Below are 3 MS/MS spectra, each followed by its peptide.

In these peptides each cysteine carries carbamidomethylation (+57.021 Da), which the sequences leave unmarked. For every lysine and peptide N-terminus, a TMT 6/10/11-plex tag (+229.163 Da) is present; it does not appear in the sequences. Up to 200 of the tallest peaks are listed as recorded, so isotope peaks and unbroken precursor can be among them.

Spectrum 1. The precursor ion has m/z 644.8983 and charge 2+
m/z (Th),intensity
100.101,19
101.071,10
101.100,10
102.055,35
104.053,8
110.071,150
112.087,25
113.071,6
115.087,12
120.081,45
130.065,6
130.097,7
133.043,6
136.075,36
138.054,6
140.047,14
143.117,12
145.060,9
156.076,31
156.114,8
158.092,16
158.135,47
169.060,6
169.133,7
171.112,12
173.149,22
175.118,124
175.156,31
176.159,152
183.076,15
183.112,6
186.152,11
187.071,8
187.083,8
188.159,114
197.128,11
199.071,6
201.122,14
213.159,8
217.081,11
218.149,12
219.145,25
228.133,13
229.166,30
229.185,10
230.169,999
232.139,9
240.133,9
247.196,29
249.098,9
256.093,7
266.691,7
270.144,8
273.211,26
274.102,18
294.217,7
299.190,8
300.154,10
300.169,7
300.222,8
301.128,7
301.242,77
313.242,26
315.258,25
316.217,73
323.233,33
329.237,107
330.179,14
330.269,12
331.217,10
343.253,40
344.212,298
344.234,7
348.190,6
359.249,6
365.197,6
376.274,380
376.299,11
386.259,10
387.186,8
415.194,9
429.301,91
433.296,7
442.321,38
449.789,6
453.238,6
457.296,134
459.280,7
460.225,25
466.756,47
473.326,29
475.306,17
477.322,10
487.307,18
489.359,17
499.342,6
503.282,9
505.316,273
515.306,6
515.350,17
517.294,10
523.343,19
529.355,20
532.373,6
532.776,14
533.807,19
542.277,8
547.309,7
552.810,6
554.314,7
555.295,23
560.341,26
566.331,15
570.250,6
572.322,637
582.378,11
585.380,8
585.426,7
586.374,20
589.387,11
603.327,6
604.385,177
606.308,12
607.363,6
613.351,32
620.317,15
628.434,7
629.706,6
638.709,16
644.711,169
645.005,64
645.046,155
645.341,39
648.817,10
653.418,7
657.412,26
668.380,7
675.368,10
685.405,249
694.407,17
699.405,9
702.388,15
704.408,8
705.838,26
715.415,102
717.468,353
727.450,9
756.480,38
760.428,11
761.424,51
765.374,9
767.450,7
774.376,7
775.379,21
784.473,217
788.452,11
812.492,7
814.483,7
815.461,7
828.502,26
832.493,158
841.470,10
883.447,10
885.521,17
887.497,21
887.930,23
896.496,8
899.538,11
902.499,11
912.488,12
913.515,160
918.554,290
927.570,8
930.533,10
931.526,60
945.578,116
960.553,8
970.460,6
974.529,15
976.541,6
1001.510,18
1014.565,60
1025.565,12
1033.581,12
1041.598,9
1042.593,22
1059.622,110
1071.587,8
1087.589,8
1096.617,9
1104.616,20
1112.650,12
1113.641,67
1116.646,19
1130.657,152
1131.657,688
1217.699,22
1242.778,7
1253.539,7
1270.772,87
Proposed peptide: NLDLVEK
Conf.: firm
Intensity explained: 48%
Bond coverage: 6 of 6
Fragment assignments: y1+ = 376.274 | y2+ = 505.316 | y3+ = 604.385 | y4+ = 717.468 | y5+ = 832.493 | y6+ = 945.578 | b1+ = 344.212 | b2+ = 457.296 | b3+ = 572.322 | b4+ = 685.405 | b5+ = 784.473 | b6+ = 913.515 | y1-NH3+ = 359.249 | y2-H2O+ = 487.307 | y3-H2O+ = 586.374 | y5-H2O+ = 814.483 | y5-NH3+ = 815.461 | y6-H2O+ = 927.570 | b3-H2O+ = 554.314 | b3-NH3+ = 555.295 | b4-NH3+ = 668.380 | b5-NH3+ = 767.450 | b6-NH3+ = 896.496 | a1+ = 316.217 | a2+ = 429.301 | a4+ = 657.412 | a5+ = 756.480 | a6+ = 885.521 | int. LV = 213.159 | imm(E) = 102.055 | intact tag = 230.169

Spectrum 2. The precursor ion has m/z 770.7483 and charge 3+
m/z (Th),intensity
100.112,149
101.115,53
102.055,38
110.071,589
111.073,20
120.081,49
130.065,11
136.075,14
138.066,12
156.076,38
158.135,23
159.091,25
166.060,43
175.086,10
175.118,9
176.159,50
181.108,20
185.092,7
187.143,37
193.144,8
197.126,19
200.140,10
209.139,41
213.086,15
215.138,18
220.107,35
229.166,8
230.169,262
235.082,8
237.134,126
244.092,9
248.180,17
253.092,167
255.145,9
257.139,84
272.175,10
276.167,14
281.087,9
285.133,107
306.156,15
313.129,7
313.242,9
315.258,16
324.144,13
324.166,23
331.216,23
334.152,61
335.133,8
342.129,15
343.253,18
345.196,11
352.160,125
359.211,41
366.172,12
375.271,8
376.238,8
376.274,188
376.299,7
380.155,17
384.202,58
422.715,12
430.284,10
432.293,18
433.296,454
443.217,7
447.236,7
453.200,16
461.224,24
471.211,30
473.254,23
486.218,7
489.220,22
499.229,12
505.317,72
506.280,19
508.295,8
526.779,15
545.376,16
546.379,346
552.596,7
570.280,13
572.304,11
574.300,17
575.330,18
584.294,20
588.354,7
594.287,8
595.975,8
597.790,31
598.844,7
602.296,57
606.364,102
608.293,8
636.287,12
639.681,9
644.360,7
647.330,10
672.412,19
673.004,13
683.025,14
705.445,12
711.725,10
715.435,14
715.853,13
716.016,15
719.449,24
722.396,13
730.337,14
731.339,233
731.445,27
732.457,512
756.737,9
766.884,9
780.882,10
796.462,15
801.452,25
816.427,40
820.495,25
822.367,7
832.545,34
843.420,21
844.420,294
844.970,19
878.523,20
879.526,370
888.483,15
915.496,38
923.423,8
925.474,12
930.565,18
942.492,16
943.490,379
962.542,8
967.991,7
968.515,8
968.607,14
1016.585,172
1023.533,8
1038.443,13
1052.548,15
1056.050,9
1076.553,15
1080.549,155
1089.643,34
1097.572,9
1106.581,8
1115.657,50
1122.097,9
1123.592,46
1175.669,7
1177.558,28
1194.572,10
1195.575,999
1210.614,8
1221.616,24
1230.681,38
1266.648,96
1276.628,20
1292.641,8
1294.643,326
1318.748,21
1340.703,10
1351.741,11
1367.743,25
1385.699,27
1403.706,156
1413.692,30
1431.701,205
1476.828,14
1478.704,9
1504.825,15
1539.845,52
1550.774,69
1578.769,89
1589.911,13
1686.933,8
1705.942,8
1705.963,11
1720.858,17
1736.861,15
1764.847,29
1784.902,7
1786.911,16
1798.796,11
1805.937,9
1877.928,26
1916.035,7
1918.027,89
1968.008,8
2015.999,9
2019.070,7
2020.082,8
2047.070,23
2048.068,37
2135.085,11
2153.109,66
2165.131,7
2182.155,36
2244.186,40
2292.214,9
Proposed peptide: ENEELVHDVHFWIGK
Conf.: firm
Intensity explained: 74%
Bond coverage: 14 of 14
Fragment assignments: y1+ = 376.274 | y2+ = 433.296 | y3+ = 546.379 | y4+ = 732.457 | y5+ = 879.526 | y6+ = 1016.585 | y7+ = 1115.657 | y8+ = 1230.681 | y9+ = 1367.743 | b1+ = 359.211 | b2+ = 473.254 | b3+ = 602.296 | b4+ = 731.339 | b5+ = 844.420 | b6+ = 943.490 | b7+ = 1080.549 | b8+ = 1195.575 | b9+ = 1294.643 | b10+ = 1431.701 | b11+ = 1578.769 | b12+ = 1764.847 | b13+ = 1877.928 | y4-NH3+ = 715.435 | b6-H2O+ = 925.474 | b8-H2O+ = 1177.558 | b9-H2O+ = 1276.628 | b10-H2O+ = 1413.692 | b11-H2O++ = 780.882 | a1+ = 331.216 | a3+ = 574.300 | a5+ = 816.427 | a6+ = 915.496 | a7+ = 1052.548 | a9+ = 1266.648 | a10+ = 1403.706 | a11+ = 1550.774 | a12+ = 1736.861 | int. VH-CO = 209.139 | int. VH = 237.134 | int. NE = 244.092 | int. HD = 253.092 | int. HF-CO = 257.139 | int. HF = 285.133 | int. FW = 334.152 | int. VHD = 352.160 | int. VHF = 384.202 | int. FWI = 447.236 | int. HFW = 471.211 | int. NEEL = 486.218 | int. HDVH = 489.220 | int. DVHF = 499.229 | int. VHFW = 570.280 | int. HFWI = 584.294 | imm(E) = 102.055 | imm(H) = 110.071 | imm(F) = 120.081 | imm(W) = 159.091 | intact tag = 230.169 | imm(H) M+1 = 111.073

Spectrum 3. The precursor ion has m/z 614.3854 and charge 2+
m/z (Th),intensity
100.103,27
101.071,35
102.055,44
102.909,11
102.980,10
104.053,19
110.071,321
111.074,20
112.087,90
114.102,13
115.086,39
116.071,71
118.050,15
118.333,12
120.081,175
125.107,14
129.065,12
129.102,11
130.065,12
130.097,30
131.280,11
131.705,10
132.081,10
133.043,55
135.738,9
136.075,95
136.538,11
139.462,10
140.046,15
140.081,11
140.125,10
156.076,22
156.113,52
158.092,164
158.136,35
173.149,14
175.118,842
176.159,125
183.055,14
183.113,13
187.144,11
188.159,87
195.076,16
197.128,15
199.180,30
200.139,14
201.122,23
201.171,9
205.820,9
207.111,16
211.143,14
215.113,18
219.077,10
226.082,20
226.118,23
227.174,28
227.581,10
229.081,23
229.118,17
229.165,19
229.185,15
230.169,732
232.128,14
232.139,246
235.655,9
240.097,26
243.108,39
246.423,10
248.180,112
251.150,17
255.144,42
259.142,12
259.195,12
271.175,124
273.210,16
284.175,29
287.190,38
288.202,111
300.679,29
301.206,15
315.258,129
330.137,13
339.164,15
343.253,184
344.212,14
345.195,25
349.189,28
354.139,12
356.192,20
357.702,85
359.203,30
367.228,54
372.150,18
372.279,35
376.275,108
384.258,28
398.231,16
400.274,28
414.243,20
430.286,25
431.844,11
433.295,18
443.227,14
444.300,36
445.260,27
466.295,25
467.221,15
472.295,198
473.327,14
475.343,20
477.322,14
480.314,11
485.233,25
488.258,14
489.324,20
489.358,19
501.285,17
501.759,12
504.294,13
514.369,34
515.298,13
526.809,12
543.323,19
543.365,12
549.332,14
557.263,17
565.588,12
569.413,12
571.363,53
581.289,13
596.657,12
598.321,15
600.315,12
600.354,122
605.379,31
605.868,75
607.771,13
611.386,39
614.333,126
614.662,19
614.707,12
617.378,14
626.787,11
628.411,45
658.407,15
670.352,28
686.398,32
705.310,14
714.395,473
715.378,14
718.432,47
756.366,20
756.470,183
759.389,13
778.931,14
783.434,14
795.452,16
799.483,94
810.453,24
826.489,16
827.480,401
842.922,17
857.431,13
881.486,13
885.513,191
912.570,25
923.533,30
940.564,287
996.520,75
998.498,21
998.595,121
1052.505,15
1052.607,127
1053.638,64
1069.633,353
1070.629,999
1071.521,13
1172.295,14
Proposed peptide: LEQNLLLR
Conf.: firm
Intensity explained: 48%
Bond coverage: 7 of 7
Fragment assignments: y1+ = 175.118 | y2+ = 288.202 | y4+ = 514.369 | y5+ = 628.411 | y6+ = 756.470 | y7+ = 885.513 | b1+ = 343.253 | b2+ = 472.295 | b3+ = 600.354 | b4+ = 714.395 | b5+ = 827.480 | b6+ = 940.564 | b7+ = 1053.638 | y1-NH3+ = 158.092 | y2-NH3+ = 271.175 | y3-NH3+ = 384.258 | y5-NH3+ = 611.386 | b5-NH3+ = 810.453 | b6-NH3+ = 923.533 | a1+ = 315.258 | a2+ = 444.300 | a4+ = 686.398 | a5+ = 799.483 | a6+ = 912.570 | precursor-H2O++ = 605.379 | precursor-NH3++ = 605.868 | int. LL-CO = 199.180 | int. QN-CO = 215.113 | int. LL = 227.174 | int. QN = 243.108 | int. EQN-H2O = 354.139 | int. QNL = 356.192 | int. EQN = 372.150 | int. EQNL = 485.233 | imm(Q) = 101.071 | imm(E) = 102.055 | imm(R-NH3) = 112.087 | intact tag = 230.169

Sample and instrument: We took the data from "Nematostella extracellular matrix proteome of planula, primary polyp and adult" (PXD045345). Origin (species): Nematostella vectensis. Digest: trypsin. Measurements were performed with Q Exactive as the instrument.